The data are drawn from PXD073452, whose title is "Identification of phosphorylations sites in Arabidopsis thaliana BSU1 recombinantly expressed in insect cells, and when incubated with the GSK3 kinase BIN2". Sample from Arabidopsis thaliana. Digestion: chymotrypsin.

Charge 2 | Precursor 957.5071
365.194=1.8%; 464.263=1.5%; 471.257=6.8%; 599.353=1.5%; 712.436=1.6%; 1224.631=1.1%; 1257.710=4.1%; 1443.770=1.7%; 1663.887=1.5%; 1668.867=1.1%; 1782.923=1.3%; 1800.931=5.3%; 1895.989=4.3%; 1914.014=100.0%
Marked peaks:
ion	m/z
b_3	365.194
b_4	464.263
y_4	471.257
y_5	599.353
y_6	712.436
b_13	1443.770
y_15	1663.887
b_15	1668.867
b_16	1782.923
y_16	1800.931
precursor	1914.014
Leading candidate: IHNVAGVCHRDLKPQNL
Estimated probability: 99%
Competing matches: none
Share of listed intensity explained: 93%; Neutral mass: 1913.000 Da